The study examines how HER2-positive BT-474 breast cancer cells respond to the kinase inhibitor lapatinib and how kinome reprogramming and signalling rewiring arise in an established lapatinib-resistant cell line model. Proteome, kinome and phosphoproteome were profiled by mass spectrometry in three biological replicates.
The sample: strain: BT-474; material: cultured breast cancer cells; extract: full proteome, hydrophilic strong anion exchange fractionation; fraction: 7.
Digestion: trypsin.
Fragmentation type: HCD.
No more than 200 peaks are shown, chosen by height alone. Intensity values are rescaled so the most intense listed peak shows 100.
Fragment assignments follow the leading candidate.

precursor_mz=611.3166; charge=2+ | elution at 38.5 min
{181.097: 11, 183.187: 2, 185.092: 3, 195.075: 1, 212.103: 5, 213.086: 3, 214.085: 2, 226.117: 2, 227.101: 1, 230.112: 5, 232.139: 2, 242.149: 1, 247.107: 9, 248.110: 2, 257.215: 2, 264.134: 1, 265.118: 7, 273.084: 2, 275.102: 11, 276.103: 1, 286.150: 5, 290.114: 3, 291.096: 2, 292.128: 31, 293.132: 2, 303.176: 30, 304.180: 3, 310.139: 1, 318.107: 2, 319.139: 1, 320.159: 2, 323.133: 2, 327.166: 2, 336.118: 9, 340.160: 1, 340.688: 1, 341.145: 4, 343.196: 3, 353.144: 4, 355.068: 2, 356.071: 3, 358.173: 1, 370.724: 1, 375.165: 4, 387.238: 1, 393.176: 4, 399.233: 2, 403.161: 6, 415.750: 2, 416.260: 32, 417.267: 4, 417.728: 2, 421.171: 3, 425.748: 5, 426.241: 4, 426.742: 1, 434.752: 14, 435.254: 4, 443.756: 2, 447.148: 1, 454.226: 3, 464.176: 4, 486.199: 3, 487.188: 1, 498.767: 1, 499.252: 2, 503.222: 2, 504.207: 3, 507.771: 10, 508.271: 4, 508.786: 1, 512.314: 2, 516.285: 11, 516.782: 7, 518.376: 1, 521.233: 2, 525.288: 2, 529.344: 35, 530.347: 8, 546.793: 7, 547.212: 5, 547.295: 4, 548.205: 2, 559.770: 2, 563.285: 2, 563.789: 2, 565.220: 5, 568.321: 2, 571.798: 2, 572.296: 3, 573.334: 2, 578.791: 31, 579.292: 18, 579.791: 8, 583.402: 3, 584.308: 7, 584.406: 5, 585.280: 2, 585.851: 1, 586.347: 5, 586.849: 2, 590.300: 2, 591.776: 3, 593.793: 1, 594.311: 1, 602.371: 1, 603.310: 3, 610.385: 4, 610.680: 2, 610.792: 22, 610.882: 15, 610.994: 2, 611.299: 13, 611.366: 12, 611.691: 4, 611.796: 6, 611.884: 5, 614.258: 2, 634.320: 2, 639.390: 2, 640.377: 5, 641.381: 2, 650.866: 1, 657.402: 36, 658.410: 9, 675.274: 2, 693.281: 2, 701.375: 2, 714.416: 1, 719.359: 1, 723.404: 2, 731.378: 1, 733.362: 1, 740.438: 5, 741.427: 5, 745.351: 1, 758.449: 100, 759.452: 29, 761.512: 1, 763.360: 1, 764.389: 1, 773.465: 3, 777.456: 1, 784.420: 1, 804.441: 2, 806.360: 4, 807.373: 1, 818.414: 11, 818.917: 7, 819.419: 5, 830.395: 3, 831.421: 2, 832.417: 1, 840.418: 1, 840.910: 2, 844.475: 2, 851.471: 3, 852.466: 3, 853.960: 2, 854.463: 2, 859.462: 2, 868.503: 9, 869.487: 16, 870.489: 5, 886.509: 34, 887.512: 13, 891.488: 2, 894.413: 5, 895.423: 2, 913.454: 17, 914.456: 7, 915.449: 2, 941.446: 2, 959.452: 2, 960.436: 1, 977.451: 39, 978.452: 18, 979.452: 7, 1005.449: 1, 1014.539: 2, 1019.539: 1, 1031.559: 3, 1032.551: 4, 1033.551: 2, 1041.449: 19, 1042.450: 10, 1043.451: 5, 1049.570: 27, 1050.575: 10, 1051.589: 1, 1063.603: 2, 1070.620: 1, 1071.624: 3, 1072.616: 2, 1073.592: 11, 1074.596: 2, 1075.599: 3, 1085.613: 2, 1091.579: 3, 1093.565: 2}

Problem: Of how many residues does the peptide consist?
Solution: It contains 9 residues.

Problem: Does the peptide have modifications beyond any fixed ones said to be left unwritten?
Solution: Yes: carbamylation on the N-terminus.

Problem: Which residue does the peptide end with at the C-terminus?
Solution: Residue: arginine (R).

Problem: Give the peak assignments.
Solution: y2 (303.18); y3 (416.26); y4 (529.34); y5 (657.40); y6 (758.45); y7 (886.51); y7^2 (443.76); y8 (1049.57); y8^2 (525.29); b2 (336.12); b3 (464.18); b4 (565.22); b5 (693.28); b6 (806.36); y2-NH3 (286.15); y3-NH3 (399.23); y4-NH3 (512.31); y5-NH3 (640.38); y6-H2O (740.44); y6-NH3 (741.43); y6-H2O^2 (370.72); y7-H2O (868.50); y7-NH3 (869.49); y7-H2O^2 (434.75); y8-H2O (1031.56); y8-NH3 (1032.55); y8-H2O^2 (516.29); b2-H2O (318.11); b3-NH3 (447.15); b4-H2O (547.21); b5-H2O (675.27); internal-QT-H2O (212.10); internal-QT (230.11); internal-QL (242.15); internal-YQ-CO (264.13); internal-YQ (292.13); internal-QTQ-H2O (340.16); internal-TQL (343.20); internal-QTQ (358.17); internal-YQT-H2O (375.17); internal-YQT (393.18); internal-YQTQ (521.23); internal-YQ+i (293.13); y2+i (304.18); y3+i (417.27); y7-H2O^2+i (435.25); y8-H2O^2+i (516.78); y4+i (530.35); y5-NH3+i (641.38); y5+i (658.41); y6+i (759.45); y7-NH3+i (870.49); y7+i (887.51); y8-NH3+i (1033.55); y8+i (1050.58)

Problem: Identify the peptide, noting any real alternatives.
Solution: [+43.0058]-EYQTQLIQR [0.99]

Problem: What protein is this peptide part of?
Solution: Cytoplasmic dynein 1 heavy chain 1 (DYNC1H1, Q14204), residues 603 to 611.

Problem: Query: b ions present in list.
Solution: b2, b3, b4, b5 and b6.